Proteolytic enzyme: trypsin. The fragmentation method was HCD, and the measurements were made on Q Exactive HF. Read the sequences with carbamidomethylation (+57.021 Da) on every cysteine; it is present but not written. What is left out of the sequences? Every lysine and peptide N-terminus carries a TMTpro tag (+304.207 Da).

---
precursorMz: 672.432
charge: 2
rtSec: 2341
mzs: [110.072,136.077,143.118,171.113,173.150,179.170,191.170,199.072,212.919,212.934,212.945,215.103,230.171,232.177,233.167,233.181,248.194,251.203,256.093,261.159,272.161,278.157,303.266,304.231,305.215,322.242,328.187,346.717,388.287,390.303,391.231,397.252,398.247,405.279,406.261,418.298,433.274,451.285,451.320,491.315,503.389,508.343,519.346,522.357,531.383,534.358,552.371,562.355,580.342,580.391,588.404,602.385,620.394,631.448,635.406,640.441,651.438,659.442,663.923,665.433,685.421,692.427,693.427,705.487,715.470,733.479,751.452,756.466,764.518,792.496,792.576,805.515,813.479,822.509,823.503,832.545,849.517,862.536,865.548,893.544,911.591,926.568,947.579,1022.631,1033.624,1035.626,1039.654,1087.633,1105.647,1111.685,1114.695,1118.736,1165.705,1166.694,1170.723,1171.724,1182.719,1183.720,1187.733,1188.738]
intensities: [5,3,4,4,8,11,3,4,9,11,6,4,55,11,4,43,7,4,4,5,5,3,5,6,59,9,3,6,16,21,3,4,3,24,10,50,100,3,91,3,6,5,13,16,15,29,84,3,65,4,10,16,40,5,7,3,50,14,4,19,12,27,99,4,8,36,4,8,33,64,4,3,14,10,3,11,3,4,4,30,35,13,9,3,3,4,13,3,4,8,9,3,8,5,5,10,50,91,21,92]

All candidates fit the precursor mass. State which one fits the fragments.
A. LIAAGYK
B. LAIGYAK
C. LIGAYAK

C, peptide LIGAYAK.

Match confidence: very strong
Peak annotations:
136.077	imm. Y
305.215	cleaved tag
390.303	a1
418.298	b1
451.320	y1
503.389	a2
522.357	y2
531.383	b2
588.404	b3
631.448	a4
659.442	b4
663.923	parent-NH3²⁺
685.421	y3
813.479	y5
822.509	b5
865.548	a6
893.544	b6
926.568	y6